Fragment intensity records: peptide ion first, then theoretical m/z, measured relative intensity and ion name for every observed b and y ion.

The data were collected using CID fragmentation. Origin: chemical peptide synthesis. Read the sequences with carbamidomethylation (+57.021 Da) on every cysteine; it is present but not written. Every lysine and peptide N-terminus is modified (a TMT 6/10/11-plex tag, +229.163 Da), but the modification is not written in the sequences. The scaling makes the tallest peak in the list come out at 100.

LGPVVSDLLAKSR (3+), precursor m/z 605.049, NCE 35
262.1510 (1) (y2) | 343.2543 (9) (b1) | 345.7266 (4) (y4++) | 400.2757 (6) (b2) | 402.2687 (3) (y5++) | 458.8107 (100) (y6++) |
516.3242 (4) (y7++) | 559.8402 (7) (y8++) | 596.3969 (14) (b4) | 619.4089 (3) (y3) | 690.4460 (8) (y4) | 695.4653 (8) (b5) |
707.4350 (17) (y11++) | 735.9457 (56) (y12++) | 776.4974 (11) (b11++) | 782.4974 (3) (b6) | 803.5300 (6) (y5) | 820.0134 (12) (b12++) |
897.5243 (57) (b7) | 916.6141 (4) (y6) | 1010.6083 (5) (b8) | 1031.6411 (2) (y7) | 1118.6731 (4) (y8)

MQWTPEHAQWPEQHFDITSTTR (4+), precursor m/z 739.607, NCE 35
276.1666 (1) (y2) | 359.8490 (1) (y9+++) | 361.2107 (4) (b1) | 377.2143 (5) (y3) | 445.5493 (2) (y11+++) | 464.2463 (8) (y4) |
470.7404 (2) (y8++) | 477.9003 (1) (y12+++) | 489.2693 (12) (b2) | 539.2698 (16) (y9++) | 539.9267 (4) (y13+++) | 565.2940 (24) (y5) |
570.2789 (30) (b7++) | 582.6129 (4) (y14+++) | 603.2991 (14) (y10++) | 605.7975 (29) (b8++) | 651.9783 (33) (y16+++) | 667.8204 (3) (y11++) |
669.8267 (49) (b9++) | 672.6510 (34) (b14+++) | 675.3486 (22) (b3) | 678.3781 (32) (y6) | 694.9924 (10) (y17+++) | 716.3468 (46) (y12++) |
721.6738 (25) (b15+++) | 727.3434 (25) (y18+++) | 760.0161 (51) (b16+++) | 762.8664 (49) (b10++) | 776.3962 (34) (b4) | 793.4050 (56) (y7) |
797.7108 (15) (b17+++) | 809.3864 (30) (y13++) | 811.3928 (7) (b11++) | 823.0524 (4) (y20+++) | 831.3934 (4) (b18+++) | 860.4040 (7) (b19+++) |
865.7386 (22) (y21+++) | 873.4490 (6) (b5) | 875.9141 (24) (b12++) | 894.0866 (1) (b20+++) | 908.9343 (19) (y15++) | 927.7692 (4) (b21+++) |
940.4734 (100) (y8) | 977.4637 (17) (y16++) | 1002.4916 (25) (b6) | 1008.4728 (7) (b14++) | 1041.9850 (3) (y17++) | 1077.5323 (9) (y9) |
1082.0071 (3) (b15++) | 1090.5115 (25) (y18++) | 1139.5505 (6) (b7) | 1141.0353 (3) (y19++) | 1205.5909 (3) (y10) | 1210.5876 (2) (b8) |
1234.0750 (1) (y20++) | 1334.6335 (1) (y11) | 1338.6462 (3) (b9) | 1431.6863 (5) (y12) | 1524.7256 (4) (b10) | 1617.7656 (1) (y13)

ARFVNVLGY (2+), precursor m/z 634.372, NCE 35
182.0812 (1) (y1) | 239.1026 (5) (y2) | 301.2073 (1) (b1) | 352.1867 (4) (y3) | 409.2477 (35) (b5++) | 451.2551 (3) (y4) |
457.3084 (2) (b2) | 458.7820 (72) (b6++) | 515.3240 (100) (b7++) | 543.8347 (55) (b8++) | 604.3768 (2) (b3) | 703.4453 (4) (b4) |
817.4882 (12) (b5) | 916.5566 (26) (b6) | 967.5359 (1) (y8) | 1029.6406 (13) (b7) | 1086.6621 (5) (b8)

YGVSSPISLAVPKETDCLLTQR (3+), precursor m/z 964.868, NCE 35
393.2336 (6) (b1) | 450.2550 (9) (b2) | 549.3234 (21) (b3) | 636.3555 (15) (b4) | 723.3875 (33) (b5) | 790.4240 (70) (y6) |
795.4296 (100) (y11++) | 820.4402 (3) (b6) | 844.9637 (33) (y12++) | 879.5319 (12) (b13++) | 880.4824 (15) (y13++) | 905.4509 (15) (y7) |
933.5243 (33) (b7) | 937.0244 (36) (y14++) | 980.5404 (9) (y15++) | 994.5771 (6) (b15++) | 1006.4986 (12) (y8) | 1020.5563 (12) (b8) |
1052.0906 (67) (b16++) | 1085.6088 (27) (y17++) | 1129.1248 (15) (y18++) | 1132.1058 (9) (b17++) | 1133.6404 (12) (b9) | 1135.5413 (12) (y9) |
1172.6409 (18) (y19++) | 1188.6479 (9) (b18++) | 1204.6775 (33) (b10) | 1222.1750 (9) (y20++) | 1245.1899 (9) (b19++) | 1250.6858 (30) (y21++) |
1295.7137 (6) (b20++) | 1303.7460 (48) (b11) | 1359.7430 (24) (b21++) | 1589.8518 (85) (y11) | 1688.9203 (9) (y12) | 1759.9574 (6) (y13)

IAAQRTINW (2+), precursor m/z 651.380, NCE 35
319.1401 (9) (y2) | 343.2543 (37) (b1) | 385.2477 (20) (b5++) | 409.2194 (3) (y6++) | 414.2914 (34) (b2) | 435.7716 (17) (b6++) |
485.3285 (17) (b3) | 492.3136 (20) (b7++) | 549.3351 (71) (b8++) | 613.3871 (20) (b4) | 689.3729 (9) (y5) | 769.4882 (3) (b5) |
817.4315 (11) (y6) | 870.5359 (3) (b6) | 888.4686 (31) (y7) | 959.5057 (100) (y8) | 983.6199 (11) (b7) | 1097.6628 (6) (b8)

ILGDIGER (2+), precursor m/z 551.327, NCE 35
175.1190 (4) (y1) | 343.2543 (7) (b1) | 456.3383 (5) (b2) | 474.2671 (100) (y4) | 513.3598 (2) (b3) | 628.3867 (97) (b4) |
646.3155 (3) (y6) | 741.4708 (6) (b5) | 759.3995 (11) (y7) | 798.4922 (3) (b6) | 927.5349 (11) (b7)

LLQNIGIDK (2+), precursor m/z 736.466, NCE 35
331.2077 (3) (y4++) | 343.2543 (32) (b1) | 376.2757 (100) (y1) | 444.7712 (5) (y6++) | 456.3383 (30) (b2) | 491.3027 (22) (y2) |
584.3969 (27) (b3) | 604.3867 (17) (y3) | 661.4082 (62) (y4) | 698.4398 (40) (b4) | 774.4922 (17) (y5) | 811.5239 (38) (b5) |
868.5453 (11) (b6) | 888.5352 (23) (y6) | 981.6295 (18) (b7) | 1016.5938 (18) (y7) | 1096.6564 (73) (b8) | 1129.6779 (31) (y8)